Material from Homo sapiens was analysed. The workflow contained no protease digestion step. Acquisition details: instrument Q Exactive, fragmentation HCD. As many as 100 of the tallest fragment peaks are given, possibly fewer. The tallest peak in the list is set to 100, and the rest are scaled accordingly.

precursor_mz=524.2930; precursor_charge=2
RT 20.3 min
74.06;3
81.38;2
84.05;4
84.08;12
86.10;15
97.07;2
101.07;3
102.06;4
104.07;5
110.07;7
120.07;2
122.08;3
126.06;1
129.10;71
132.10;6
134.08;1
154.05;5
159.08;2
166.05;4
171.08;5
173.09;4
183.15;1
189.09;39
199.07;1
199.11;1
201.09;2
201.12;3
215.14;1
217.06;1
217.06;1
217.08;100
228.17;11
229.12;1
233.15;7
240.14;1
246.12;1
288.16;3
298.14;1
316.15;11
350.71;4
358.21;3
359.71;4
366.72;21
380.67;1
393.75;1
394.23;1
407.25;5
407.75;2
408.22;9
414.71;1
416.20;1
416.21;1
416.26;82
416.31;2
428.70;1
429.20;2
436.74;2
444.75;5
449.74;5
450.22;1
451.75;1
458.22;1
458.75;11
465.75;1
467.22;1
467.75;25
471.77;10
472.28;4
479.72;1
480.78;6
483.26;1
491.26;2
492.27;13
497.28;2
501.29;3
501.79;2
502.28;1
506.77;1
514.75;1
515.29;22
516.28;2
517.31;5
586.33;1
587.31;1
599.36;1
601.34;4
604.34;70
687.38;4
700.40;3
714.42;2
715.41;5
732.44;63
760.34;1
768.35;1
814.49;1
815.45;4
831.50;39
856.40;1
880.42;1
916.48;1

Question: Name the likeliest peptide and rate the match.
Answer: {"SEVKSRQTL": "very high"}

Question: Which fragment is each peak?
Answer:
m/z 132.10: y1
m/z 233.15: y2
m/z 517.31: y4
m/z 604.34: y5
m/z 732.44: y6
m/z 366.72: y6²⁺
m/z 831.50: y7
m/z 416.26: y7²⁺
m/z 480.78: y8²⁺
m/z 217.08: b2
m/z 316.15: b3
m/z 687.38: b6
m/z 408.22: b7²⁺
m/z 916.48: b8
m/z 458.75: b8²⁺
m/z 215.14: y2-H2O
m/z 586.33: y5-H2O
m/z 587.31: y5-NH3
m/z 714.42: y6-H2O
m/z 715.41: y6-NH3
m/z 358.21: y6-NH3²⁺
m/z 814.49: y7-NH3
m/z 407.25: y7-H2O²⁺
m/z 407.75: y7-NH3²⁺
m/z 471.77: y8-H2O²⁺
m/z 199.07: b2-H2O
m/z 298.14: b3-H2O
m/z 449.74: b8-H2O²⁺
m/z 189.09: a2
m/z 288.16: a3
m/z 515.29: p-H2O²⁺
m/z 201.12: internal EV-CO
m/z 228.17: internal VK
m/z 229.12: internal EV
m/z 74.06: immonium T
m/z 84.05: immonium E-H2O
m/z 84.08: immonium K-NH3
m/z 86.10: immonium L/I
m/z 101.07: immonium Q
m/z 102.06: immonium E

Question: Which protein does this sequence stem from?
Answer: Lymphocyte antigen 75 (LY75, O60449), residues 1093 to 1101.

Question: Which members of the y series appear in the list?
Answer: y1, y2, y4, y5, y6, y7 and y8.

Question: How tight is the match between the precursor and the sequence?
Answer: By calculation the m/z is 524.2933, which means an error of -0.5 ppm.

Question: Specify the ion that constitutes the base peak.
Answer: For m/z 217.08, the assignment is b2: the first 2 residues (SE), charge 1+.